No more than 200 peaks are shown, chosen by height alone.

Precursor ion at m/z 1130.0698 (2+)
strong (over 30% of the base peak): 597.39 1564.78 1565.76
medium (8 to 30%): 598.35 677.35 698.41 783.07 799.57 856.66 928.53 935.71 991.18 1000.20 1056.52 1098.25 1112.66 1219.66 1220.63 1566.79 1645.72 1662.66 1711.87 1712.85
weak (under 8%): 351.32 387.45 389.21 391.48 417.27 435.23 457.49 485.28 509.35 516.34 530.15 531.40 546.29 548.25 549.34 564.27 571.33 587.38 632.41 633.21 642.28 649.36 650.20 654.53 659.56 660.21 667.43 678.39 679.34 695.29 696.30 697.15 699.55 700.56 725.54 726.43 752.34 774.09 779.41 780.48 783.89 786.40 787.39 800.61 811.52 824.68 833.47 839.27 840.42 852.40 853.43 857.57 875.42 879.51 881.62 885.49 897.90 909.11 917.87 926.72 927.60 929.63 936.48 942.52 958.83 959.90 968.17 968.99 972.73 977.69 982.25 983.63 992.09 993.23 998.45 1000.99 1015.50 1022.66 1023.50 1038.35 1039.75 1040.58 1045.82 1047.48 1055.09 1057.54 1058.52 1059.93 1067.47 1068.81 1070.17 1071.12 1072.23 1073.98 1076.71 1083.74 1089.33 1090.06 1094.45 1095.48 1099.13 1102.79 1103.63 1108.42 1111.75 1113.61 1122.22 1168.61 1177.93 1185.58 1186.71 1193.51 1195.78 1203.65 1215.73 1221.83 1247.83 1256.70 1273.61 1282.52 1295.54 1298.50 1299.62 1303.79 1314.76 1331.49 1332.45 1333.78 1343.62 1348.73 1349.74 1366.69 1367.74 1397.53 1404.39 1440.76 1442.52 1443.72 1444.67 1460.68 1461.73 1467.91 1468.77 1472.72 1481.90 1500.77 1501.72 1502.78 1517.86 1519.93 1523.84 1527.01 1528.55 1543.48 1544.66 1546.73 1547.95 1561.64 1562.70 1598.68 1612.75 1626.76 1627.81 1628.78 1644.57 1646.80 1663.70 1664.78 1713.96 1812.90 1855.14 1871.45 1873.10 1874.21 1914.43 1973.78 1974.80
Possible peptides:
- FLEGTFPTM[+15.9949]YQETTPIVIR [0.99]
Chemical formula: C104H159N23O31S; Theoretical neutral mass: 2258.1293 Da; Error: -1.9 ppm; Explained intensity: 56%; Cleavages seen: 10 of 18; Source protein: Uncharacterized protein (A0A8W8IAR9); Taxon: Magallana gigas; Measured neutral mass: 2258.125 Da; Residues whose order the peaks leave open: F1-L2, G4-T5, P7-T8, Y10-Q11, P15-R19
Explained peaks:
- 597.39: y5+
- 698.41: y6+
- 799.57: y7+
- 928.53: y8+
- 1219.66: y10+
- 1366.69: y11+
- 1564.78: y13+
- 783.07: y13++
- 1711.87: y14+
- 856.66: y14++
- 935.71: y16++
- 1000.20: y17++
- 695.29: b6+
- 1331.49: b11+
- 1460.68: b12+
- 1561.64: b13+
- 1662.66: b14+
- 1546.73: y13-H2O+
- 991.18: y17-H2O++
- 530.15: b5-H2O+
- 677.35: b6-H2O+
- 875.42: b8-H2O+
- 1185.58: b10-H2O+
- 1442.52: b12-H2O+
- 1645.72: b14-NH3+
- 1056.52: y9+ or y18++
- 598.35: y5+ M+1
- 678.39: b6-H2O+ M+1
- 696.30: b6+ M+1
- 800.61: y7+ M+1
- 929.63: y8+ M+1
- 1186.71: b10-H2O+ M+1
- 1220.63: y10+ M+1
- 1332.45: b11+ M+1
- 1367.74: y11+ M+1
- 1461.73: b12+ M+1
- 1562.70: b13+ M+1
- 1565.76: y13+ M+1
- 1646.80: b14-NH3+ M+1
- 1663.70: b14+ M+1
- 1712.85: y14+ M+1

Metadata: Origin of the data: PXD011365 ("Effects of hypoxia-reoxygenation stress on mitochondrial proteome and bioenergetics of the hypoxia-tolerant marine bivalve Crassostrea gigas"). Organism(s): Magallana gigas. Conditions of this sample: material: gill mitochondria; extract: phosphoprotein-enriched mitochondrial proteins. Proteolysis: trypsin. Fragment masses are of low resolution, good to about 0.5 m/z.